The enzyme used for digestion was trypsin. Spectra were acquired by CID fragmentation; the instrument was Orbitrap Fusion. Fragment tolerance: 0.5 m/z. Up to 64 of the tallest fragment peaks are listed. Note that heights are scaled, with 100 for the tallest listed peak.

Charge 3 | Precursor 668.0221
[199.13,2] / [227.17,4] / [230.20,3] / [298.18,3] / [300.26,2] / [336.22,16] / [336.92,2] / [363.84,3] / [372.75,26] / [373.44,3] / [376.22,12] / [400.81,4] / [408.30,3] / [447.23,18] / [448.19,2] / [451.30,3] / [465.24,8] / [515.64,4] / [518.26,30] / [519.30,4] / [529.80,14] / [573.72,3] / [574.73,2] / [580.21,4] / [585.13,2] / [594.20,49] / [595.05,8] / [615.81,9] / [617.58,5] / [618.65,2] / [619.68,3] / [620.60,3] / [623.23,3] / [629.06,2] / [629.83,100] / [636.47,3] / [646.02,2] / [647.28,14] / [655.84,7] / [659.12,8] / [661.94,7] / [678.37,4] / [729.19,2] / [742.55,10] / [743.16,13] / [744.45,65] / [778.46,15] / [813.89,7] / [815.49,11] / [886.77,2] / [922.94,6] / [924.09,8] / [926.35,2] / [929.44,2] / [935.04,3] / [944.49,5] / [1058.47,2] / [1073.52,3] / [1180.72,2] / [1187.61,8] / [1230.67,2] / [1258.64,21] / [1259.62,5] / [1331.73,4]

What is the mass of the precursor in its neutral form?
2001.044 Da. Working: subtract the proton mass 1.00728 from the m/z, then multiply by 3.

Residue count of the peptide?
Length: 14 residues.

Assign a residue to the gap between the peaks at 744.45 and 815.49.
The gap is 71.04, which matches alanine (A), residue mass 71.04.

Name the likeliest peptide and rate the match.
[TMT6plex]-ARVDEEEEAPEAAK[TMT6plex] (confident, 99%)

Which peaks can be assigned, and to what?
376.22 y1 | 447.23 y2 | 518.26 y3 | 647.28 y4 | 744.45 y5 | 372.75 y5++ | 815.49 y6 | 408.30 y6++ | 944.49 y7 | 1073.52 y8 | 1331.73 y10 | 336.22 b4++ | 400.81 b5++ | 929.44 b6 | 465.24 b6++ | 1058.47 b7 | 529.80 b7++ | 1187.61 b8 | 594.20 b8++ | 1258.64 b9 | 629.83 b9++ | 678.37 b10++ | 743.16 b11++ | 778.46 b12++ | 813.89 b13++ | 448.19 y2 isotope | 519.30 y3 isotope | 1259.62 b9 isotope

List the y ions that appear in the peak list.
y1, y2, y3, y4, y5, y6, y7, y8 and y10.

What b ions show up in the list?
b4, b5, b6, b7, b8, b9, b10, b11, b12 and b13.

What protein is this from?
Centromere/microtubule-binding protein cbf5 (PAPYR_3224, A0ABQ8UN45), residues 432 to 445.

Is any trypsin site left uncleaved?
1 altogether: after R2.